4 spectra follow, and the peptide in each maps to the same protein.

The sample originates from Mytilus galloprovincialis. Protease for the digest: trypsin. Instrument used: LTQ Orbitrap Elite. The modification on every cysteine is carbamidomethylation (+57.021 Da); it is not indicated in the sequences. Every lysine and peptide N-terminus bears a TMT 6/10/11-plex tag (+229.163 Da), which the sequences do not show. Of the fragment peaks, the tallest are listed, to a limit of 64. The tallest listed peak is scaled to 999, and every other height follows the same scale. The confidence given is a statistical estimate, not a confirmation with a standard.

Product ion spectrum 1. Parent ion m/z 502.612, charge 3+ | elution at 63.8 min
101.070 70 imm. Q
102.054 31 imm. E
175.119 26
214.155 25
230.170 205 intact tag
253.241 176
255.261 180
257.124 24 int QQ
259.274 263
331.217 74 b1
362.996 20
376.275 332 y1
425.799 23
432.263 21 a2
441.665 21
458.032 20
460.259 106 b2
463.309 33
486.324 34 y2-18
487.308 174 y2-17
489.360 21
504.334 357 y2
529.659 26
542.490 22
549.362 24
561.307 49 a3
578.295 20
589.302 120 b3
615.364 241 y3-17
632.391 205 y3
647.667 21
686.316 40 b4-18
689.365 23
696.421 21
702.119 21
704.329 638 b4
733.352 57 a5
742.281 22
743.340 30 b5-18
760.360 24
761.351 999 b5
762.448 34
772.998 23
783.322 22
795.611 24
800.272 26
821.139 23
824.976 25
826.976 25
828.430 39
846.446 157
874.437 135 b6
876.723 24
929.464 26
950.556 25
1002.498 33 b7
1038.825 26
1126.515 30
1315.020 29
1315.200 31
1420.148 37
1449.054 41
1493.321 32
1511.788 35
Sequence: TEEDGIQQK
Conf.: near certain, 99%

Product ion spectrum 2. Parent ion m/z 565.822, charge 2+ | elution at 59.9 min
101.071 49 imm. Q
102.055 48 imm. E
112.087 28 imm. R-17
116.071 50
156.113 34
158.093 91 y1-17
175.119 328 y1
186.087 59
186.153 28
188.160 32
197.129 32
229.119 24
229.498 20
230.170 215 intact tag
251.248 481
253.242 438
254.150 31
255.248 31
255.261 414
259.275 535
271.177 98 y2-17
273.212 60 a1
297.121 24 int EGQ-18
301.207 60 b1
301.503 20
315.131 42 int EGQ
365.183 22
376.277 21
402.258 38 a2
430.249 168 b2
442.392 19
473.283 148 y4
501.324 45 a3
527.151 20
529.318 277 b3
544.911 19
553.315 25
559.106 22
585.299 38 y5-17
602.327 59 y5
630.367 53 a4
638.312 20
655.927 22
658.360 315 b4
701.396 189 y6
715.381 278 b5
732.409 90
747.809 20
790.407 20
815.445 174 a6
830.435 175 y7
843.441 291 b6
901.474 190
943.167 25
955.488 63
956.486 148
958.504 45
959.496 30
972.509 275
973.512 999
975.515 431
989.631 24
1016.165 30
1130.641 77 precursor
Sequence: AEVEGQLR
Conf.: near certain, 99%

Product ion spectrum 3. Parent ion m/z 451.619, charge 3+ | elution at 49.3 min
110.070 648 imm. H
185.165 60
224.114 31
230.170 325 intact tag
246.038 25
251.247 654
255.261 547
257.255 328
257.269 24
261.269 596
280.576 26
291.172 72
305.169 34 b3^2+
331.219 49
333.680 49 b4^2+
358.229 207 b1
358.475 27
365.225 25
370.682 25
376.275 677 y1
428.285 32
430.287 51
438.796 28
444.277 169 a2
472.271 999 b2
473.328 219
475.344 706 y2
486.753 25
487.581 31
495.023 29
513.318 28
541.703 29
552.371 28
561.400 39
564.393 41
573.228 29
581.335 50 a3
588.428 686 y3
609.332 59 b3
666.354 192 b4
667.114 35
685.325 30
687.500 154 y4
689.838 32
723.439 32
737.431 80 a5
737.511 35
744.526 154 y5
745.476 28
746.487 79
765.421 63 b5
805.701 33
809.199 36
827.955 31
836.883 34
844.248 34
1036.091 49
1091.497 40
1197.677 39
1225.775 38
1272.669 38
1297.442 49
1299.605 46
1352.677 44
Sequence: QNHGVLVK
Conf.: near certain, 99%

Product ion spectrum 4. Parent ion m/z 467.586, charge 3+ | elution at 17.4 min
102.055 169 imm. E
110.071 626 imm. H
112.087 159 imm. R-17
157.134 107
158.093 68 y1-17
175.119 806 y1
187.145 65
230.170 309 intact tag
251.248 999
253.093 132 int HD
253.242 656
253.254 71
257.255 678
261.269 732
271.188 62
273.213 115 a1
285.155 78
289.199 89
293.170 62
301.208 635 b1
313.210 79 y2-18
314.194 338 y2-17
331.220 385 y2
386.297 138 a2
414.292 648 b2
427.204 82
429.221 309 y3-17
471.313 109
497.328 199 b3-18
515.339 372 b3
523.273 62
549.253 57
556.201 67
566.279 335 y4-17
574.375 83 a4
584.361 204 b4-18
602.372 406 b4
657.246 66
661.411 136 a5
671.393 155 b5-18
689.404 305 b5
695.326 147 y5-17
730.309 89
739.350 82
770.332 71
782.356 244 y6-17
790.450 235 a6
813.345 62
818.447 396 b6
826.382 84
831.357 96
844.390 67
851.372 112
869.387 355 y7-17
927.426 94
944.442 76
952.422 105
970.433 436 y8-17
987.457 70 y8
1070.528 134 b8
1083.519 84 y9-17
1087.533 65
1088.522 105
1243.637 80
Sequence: ALTSSEHDRR
Conf.: near certain, 99%

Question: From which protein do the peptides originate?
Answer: Rootletin (MGAL_10B000947, A0A8B6DRF6).

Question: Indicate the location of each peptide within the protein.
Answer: TEEDGIQQK (46-54), ALTSSEHDRR (84-93), AEVEGQLR (135-142), QNHGVLVK (143-150).

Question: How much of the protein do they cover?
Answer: They account for 35 of the protein's 210 residues (17%).